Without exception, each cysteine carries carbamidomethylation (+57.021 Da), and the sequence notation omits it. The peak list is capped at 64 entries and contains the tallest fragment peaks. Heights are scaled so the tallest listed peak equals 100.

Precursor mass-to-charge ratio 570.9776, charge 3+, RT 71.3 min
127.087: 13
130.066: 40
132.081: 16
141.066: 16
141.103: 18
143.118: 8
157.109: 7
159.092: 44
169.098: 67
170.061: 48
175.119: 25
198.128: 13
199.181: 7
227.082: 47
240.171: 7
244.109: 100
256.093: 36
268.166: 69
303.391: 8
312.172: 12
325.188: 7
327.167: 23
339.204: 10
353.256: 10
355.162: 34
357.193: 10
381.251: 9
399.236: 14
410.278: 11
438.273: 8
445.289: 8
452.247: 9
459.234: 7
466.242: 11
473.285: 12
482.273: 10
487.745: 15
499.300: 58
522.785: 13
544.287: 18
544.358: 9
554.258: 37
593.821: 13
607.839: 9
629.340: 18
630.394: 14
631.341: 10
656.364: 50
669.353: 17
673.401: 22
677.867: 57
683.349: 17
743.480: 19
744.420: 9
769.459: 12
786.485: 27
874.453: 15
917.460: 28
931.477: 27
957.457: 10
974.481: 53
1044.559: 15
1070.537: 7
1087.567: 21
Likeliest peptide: WGIPAVLGPHSSK[Carbamyl]YR - 0.85; or another sequence or form - 0.15
Modifications: carbamylation on K13 | Precursor error: +6.3 ppm | Intensity explained: 40% | Cleavages seen: 9 of 14 | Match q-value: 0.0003 | Protein match: Acetyl-CoA decarbonylase/synthase complex subunit alpha (cdhA, A0A2L1C7U5) | Residues: 641-655 | Order taken from the database: W1-G2, P9-H10, S11-Y14
Interpreted peaks:
127.087: 13 [none]
130.066: 40 [none]
132.081: 16 [none]
141.066: 16 [none]
141.103: 18 [none]
143.118: 8 [none]
157.109: 7 [y1-H2O]
159.092: 44 [immonium W]
169.098: 67 [none]
170.061: 48 [none]
175.119: 25 [y1]
198.128: 13 [none]
199.181: 7 [none]
227.082: 47 [none]
240.171: 7 [none]
244.109: 100 [b2]
256.093: 36 [none]
268.166: 69 [internal GIP]
303.391: 8 [none]
312.172: 12 [none]
325.188: 7 [none]
327.167: 23 [none]
339.204: 10 [internal GIPA]
353.256: 10 [none]
355.162: 34 [none]
357.193: 10 [b3]
381.251: 9 [internal IPAV]
399.236: 14 [none]
410.278: 11 [none]
438.273: 8 [internal PAVLG]
445.289: 8 [none]
452.247: 9 [y12 3+]
459.234: 7 [y7 2+]
466.242: 11 [none]
473.285: 12 [none]
482.273: 10 [none]
487.745: 15 [y8 2+]
499.300: 58 [none]
522.785: 13 [none]
544.287: 18 [y9 2+]
544.358: 9 [none]
554.258: 37 [none]
593.821: 13 [y10 2+]
607.839: 9 [none]
629.340: 18 [y11 2+]
630.394: 14 [none]
631.341: 10 [none]
656.364: 50 [none]
669.353: 17 [y12-NH3 2+]
673.401: 22 [none]
677.867: 57 [y12 2+]
683.349: 17 [y5]
743.480: 19 [none]
744.420: 9 [none]
769.459: 12 [none]
786.485: 27 [none]
874.453: 15 [none]
917.460: 28 [y7]
931.477: 27 [none]
957.457: 10 [y8-NH3]
974.481: 53 [y8]
1044.559: 15 [none]
1070.537: 7 [y9-NH3]
1087.567: 21 [y9]

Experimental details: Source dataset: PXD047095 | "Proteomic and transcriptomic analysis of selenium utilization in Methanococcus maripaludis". In terms of species, the sample is from Methanococcus maripaludis. Conditions of this sample: strain: JJ (DSM 2067); genome: CP026606; material: cells; medium: McSe medium. Digestion was done with trypsin. The measurements used Q Exactive as the mass spectrometer and HCD for fragmentation.